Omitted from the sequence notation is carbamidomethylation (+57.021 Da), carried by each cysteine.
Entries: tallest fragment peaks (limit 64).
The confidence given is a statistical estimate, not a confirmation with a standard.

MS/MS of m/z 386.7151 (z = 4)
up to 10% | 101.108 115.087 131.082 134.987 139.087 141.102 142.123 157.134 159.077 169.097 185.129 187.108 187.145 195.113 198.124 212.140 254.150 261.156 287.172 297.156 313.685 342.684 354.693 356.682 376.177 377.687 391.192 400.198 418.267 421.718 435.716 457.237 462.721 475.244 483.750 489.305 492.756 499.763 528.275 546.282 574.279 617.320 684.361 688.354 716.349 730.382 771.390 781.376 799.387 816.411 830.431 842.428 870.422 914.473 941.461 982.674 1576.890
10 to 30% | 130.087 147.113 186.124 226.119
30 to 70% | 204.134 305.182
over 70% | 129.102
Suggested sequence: GKPQAVRCSAAITGK (99%)
Formula: C64H114N22O20S | Monoisotopic mass: 1542.8300 Da | Error: +0.8 ppm | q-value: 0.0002 | From protein: Calcium-activated chloride channel regulator 1 (Clca1, Q9D7Z6) | Species: Mus musculus | Neutral mass: 1542.831 Da | Order not shown by the fragments: G1-K2, P3-S9
Fragment annotation: 101.11 imm K, 129.10 y1-H2O, 130.09 y1-NH3, 147.11 y1, 169.10 b2-NH3, 186.12 b2, 187.11 y2-NH3, 204.13 y2, 287.17 y3-H2O, 297.16 int(PQA), 305.18 y3, 418.27 y4, 483.75 b9-H2O^2, 489.31 y5, 492.76 b9^2, 528.28 b10^2

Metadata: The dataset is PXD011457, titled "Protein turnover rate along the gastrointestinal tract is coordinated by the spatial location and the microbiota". Organism of origin: Mus musculus. Experimental condition: treatment: germ-free. Proteolysis was carried out with trypsin. Spectra were acquired by HCD fragmentation.